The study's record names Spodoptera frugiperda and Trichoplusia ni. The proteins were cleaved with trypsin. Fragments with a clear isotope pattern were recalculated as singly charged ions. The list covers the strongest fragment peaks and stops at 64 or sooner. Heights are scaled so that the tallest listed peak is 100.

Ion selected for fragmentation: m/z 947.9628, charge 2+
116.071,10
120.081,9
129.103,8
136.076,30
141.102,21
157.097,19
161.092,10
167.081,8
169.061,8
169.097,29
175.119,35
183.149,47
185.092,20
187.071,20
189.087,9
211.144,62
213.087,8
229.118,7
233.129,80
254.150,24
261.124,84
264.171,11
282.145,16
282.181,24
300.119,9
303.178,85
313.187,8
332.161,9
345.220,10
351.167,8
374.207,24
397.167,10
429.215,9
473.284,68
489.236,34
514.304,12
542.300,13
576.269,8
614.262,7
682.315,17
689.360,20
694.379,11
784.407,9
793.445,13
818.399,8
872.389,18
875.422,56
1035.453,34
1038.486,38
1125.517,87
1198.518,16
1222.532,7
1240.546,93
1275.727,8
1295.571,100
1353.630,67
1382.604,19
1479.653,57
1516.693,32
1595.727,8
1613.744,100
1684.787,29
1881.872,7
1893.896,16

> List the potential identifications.
LPAPYLDSYGETDQGLR, 99%

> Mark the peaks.
1613.744 = y14, 1240.546 = y11, 1125.517 = y10, 261.124 = int(PY), 233.129 = int(PY-CO), 473.284 = y4, 1353.630 = y12, 211.144 = b2, 875.422 = y8, 183.149 = a2, 1038.486 = y9, 175.119 = y1, 489.236 = int(PYLD), 1516.693 = y13, 136.076 = immonium Y, 169.097 = int(PA), 1684.787 = y15, 374.207 = int(PYL), 282.181 = b3, 141.102 = int(PA-CO), 689.360 = y6, 187.071 = int(GE), 542.300 = b5, 514.304 = a5, 264.171 = b3-H2O, 332.161 = int(APY), 429.215 = y8-H2O^2, 169.061 = int(GE-H2O), 1595.727 = y14-H2O, 576.269 = int(PYLDS), 818.399 = y7, 1222.532 = y11-H2O, 229.118 = int(LD)

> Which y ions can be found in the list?
y1, y4, y6, y7, y8, y9, y10, y11, y12, y13, y14 and y15.